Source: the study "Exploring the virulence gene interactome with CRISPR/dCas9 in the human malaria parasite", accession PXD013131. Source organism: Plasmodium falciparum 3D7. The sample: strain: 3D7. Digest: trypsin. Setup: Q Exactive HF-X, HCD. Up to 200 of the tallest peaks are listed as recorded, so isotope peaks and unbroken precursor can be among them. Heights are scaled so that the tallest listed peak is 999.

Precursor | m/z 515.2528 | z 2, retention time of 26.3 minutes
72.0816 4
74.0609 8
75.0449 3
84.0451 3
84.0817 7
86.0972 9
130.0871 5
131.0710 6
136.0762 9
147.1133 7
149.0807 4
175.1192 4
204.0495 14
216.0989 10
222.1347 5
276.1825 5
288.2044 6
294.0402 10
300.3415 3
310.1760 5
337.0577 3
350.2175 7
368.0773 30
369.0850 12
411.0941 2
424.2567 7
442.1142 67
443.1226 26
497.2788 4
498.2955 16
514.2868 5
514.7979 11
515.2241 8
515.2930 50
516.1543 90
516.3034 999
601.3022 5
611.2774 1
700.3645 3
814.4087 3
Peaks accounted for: 72.08 imm V; 74.06 a1; 84.05 imm Q-NH3; 84.08 imm K-NH3; 130.09 y1-NH3; 136.08 imm Y; 147.11 y1; 216.10 b2; 310.18 y2; 601.30 y4; 700.36 y5; 814.41 y6
Top hit: TNNVYQYK
Estimated confidence: near certain
Elemental formula: C46H68N12O15
Monoisotopic mass: 1028.4927 Da
Matched intensity: 5%
Backbone bonds with an ion: 5 of 7
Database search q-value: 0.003
From protein: FACT complex subunit SSRP1 (PF3D7_1441400, Q8IL56)
Protein positions: 44-51
Taxon: Plasmodium falciparum
Precursor neutral mass: 1028.491 Da